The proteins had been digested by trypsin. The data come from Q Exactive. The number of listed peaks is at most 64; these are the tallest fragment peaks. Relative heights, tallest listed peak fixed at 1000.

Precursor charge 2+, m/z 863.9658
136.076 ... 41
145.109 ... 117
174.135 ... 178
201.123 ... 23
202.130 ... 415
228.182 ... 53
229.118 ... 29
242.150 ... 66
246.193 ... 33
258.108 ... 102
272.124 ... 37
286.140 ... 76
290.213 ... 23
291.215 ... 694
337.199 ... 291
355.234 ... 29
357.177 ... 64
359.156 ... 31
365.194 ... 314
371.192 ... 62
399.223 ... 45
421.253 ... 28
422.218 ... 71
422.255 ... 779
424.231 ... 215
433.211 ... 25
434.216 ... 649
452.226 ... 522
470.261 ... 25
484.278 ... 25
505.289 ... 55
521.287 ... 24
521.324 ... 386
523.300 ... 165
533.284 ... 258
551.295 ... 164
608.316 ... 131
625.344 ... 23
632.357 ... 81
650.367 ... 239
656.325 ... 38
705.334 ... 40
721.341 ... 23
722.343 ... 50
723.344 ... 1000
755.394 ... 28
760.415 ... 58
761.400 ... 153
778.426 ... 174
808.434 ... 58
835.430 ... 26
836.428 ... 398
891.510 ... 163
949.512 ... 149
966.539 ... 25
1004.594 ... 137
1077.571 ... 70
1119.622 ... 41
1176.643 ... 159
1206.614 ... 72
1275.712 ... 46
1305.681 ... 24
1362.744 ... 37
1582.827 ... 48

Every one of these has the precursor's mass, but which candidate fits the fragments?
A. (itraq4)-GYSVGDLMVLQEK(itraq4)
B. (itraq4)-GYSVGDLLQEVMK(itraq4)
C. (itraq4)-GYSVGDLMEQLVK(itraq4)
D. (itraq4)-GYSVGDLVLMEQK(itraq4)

Option B: (itraq4)-GYSVGDLLQEVMK(itraq4). b and y ions matched to peaks: 14 for A, 22 for B, 14 for C and 14 for D.

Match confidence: 0.99
Annotation: y1 = 291.215; y2 = 422.255; y3 = 521.324; y4 = 650.367; y5 = 778.426; y6 = 891.510; y7 = 1004.594; y8 = 1119.622; y9 = 1176.643; y10 = 1275.712; y11 = 1362.744; b1 = 202.130; b2 = 365.194; b3 = 452.226; b4 = 551.295; b5 = 608.316; b6 = 723.344; b7 = 836.428; b8 = 949.512; b9 = 1077.571; b10 = 1206.614; b11 = 1305.681; y4-H2O = 632.357; y5-H2O = 760.415; y5-NH3 = 761.400; b3-H2O = 434.216; b4-H2O = 533.284; b6-H2O = 705.334; a1 = 174.135; a2 = 337.199; a3 = 424.231; a4 = 523.300; a7 = 808.434; int DL-CO = 201.123; int DL = 229.118; int LQ = 242.150; int QE = 258.108; int VGD = 272.124; int GDL = 286.140; int LLQ = 355.234; int QEV = 357.177; int SVGD = 359.156; int LQE = 371.192; int GDLL = 399.223; int DLLQ = 470.261; int LLQE = 484.278; immonium Y = 136.076; tag ion = 145.109